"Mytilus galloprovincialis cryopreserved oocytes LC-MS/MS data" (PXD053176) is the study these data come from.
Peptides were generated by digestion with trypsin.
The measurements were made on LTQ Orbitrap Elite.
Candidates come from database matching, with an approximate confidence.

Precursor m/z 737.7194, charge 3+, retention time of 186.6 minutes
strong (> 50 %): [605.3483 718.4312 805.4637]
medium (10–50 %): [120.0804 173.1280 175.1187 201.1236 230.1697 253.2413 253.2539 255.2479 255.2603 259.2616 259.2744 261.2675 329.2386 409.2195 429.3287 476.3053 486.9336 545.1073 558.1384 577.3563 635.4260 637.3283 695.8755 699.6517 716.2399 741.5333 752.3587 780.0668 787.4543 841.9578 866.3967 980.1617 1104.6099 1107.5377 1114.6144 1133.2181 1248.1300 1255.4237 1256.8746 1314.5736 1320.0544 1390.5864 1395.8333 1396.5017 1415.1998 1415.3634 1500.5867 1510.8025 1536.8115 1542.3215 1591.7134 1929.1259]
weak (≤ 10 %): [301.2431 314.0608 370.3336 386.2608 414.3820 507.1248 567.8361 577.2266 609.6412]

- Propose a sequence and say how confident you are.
  [TMT6plex]-VFEISLADLQNDEVSFR - firm, 99%

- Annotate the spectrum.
  120.08,imm F
175.12,y1
230.17,tag ion
301.24,a1
329.24,b1
409.22,y3
476.31,b2
577.36,a3
605.35,b3
637.33,y5
718.43,b4
752.36,y6
787.45,b5-H2O
805.46,b5
866.40,y7
1104.61,b8
1107.54,y9

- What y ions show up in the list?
  y1, y3, y5, y6, y7 and y9.